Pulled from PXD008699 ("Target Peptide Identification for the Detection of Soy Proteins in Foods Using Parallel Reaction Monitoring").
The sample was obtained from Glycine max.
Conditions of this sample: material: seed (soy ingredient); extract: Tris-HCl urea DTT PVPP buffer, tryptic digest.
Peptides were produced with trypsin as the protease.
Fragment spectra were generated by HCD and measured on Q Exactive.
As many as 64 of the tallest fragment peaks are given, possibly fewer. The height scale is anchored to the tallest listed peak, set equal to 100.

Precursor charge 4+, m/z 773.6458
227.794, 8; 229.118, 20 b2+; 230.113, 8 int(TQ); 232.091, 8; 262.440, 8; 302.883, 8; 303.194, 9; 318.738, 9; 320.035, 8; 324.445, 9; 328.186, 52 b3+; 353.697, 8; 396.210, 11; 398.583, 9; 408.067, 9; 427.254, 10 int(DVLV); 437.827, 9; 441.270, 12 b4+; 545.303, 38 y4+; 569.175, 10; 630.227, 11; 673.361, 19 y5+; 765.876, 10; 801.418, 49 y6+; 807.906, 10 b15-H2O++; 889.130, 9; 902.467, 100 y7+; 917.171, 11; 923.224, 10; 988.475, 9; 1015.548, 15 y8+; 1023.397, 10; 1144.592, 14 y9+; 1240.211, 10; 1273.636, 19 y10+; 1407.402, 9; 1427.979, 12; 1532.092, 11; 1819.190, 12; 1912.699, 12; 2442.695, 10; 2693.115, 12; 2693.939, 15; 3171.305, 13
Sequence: LDVLVNNAAEQHLTNSVEEITQQQLER [0.90]
PTMs: none | Precursor error: -1.3 ppm | Matched intensity: 54% | Cleavages seen: 10 of 26 | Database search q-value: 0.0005 | Protein match: Uncharacterized protein (LOC100809384, A0A0R0J965) | Residues: 153-179 | Species: Glycine max